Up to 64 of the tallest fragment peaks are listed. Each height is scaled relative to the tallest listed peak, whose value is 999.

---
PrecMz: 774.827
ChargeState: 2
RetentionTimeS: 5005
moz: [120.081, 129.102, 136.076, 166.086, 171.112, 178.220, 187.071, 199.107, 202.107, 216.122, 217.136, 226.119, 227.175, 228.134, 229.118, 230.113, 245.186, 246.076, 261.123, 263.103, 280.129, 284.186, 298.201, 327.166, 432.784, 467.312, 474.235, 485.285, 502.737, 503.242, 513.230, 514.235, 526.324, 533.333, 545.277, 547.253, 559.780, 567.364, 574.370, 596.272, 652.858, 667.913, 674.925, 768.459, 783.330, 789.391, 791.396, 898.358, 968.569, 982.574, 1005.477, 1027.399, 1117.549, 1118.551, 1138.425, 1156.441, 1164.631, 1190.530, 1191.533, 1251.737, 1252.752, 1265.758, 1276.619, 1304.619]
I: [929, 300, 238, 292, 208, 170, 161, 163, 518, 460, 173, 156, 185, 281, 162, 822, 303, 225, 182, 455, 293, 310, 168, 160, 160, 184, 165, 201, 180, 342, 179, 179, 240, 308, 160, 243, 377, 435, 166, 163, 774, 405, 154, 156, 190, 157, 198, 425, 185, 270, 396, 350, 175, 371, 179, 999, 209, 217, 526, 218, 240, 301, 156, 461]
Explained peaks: 1156.441 [b10]; 120.081 [immonium F]; 263.103 [y2-NH3]; 898.358 [b8]; 1027.399 [b9]; 280.129 [y2]; 166.086 [y1]; 136.076 [immonium Y]; 783.330 [b7]; 261.123 [b2]; 1138.425 [b10-H2O]
Sequence: YPFSSSNDEELNF - 99%
Elemental formula: C69H93N15O26; Theoretical neutral mass: 1547.6416 Da; Matched intensity: 24%; Cleavages seen: 7 of 12; Neutral mass: 1547.639 Da; Residues whose order the peaks leave open: Y1-P2, F3-N7

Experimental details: The sample was taken from Homo sapiens. Conditions of this sample: extract: HLA-I bound peptides (immunoprecipitation). No protease step here; the peptides were measured undigested. Acquisition: HCD on Orbitrap Fusion Lumos.